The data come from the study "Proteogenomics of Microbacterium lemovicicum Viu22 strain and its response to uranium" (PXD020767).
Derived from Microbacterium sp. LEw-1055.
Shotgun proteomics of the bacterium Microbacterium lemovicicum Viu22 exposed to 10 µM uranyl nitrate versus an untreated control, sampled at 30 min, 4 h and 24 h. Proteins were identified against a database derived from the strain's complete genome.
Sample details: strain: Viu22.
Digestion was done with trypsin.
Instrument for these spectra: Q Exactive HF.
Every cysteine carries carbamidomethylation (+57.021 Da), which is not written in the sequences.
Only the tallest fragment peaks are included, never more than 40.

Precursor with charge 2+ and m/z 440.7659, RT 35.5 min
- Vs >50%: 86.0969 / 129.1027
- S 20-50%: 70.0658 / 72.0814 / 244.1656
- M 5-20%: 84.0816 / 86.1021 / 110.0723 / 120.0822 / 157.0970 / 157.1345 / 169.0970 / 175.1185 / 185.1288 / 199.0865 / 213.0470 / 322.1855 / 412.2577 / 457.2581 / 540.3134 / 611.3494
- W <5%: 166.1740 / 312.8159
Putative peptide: GVLAGAPAPK
Assignment confidence: 99%
Other possibilities: none
PTMs: none; Molecular formula: C40H69N11O11; Calculated monoisotopic mass: 879.5178 Da; Mass error: -0.6 ppm; Share of listed intensity explained: 84%; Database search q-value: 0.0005; Neutral mass: 879.517 Da
Ion assignments:
70.0658: Imm-P
72.0814: Imm-V
84.0816: Imm-K-NH3
86.0969: Imm-L/I
129.1027: a2
157.0970: b2
157.1345: LA-CO internal
169.0970: AP internal
185.1288: LA internal
244.1656: y2
412.2577: y4
540.3134: y6
611.3494: y7